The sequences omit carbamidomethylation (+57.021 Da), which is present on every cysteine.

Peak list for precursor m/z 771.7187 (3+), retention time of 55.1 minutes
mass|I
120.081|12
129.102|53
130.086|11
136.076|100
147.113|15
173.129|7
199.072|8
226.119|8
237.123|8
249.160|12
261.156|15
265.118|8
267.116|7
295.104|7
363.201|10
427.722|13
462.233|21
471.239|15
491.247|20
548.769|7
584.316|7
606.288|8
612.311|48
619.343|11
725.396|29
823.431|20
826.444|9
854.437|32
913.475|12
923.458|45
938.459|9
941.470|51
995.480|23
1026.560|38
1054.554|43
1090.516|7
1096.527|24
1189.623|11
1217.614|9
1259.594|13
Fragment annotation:
ion	m/z
immonium Y	136.076
y1-H2O	129.102
b9	941.470
b6	612.311
b9-H2O	923.458
b10	1054.554
a10	1026.560
b8	854.437
b7	725.396
y10	1096.527
y9	995.480
b9-H2O++	462.233
y4	491.247
y7	823.431
y1	147.113
b9++	471.239
y2	261.156
y11	1259.594
b8++	427.722
immonium F	120.081
a9	913.475
y5	619.343
a11	1189.623
y1-NH3	130.086
b7++	363.201
a8	826.444
b11	1217.614
y8	938.459
PAG internal	226.119
YT internal	265.118
y4-H2O++	237.123
y10++	548.769
a6	584.316
Ranking:
#1 RPAGTELESLYTGDGFKTENK 0.99
PTMs: none; Molecular formula: C100H157N27O36; Precursor error: +2.5 ppm; Intensity explained: 93%; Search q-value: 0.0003; Measured neutral mass: 2312.134 Da; Order not fixed by the main ion series: R1-E6, G15-F16, T18-E19

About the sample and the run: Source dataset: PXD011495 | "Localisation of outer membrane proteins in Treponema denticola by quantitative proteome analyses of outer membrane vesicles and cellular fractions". The sample material stems from Treponema denticola ATCC 35405. SDS-PAGE for 6 min, in-gel trypsin digestion, Orbitrap (Q Exactive) LC-MS/MS, label-free quantification with MaxQuant. Experimental condition: strain: ATCC 35405. Proteins were digested with trypsin. Fragmentation was carried out by HCD, with Q Exactive as the instrument.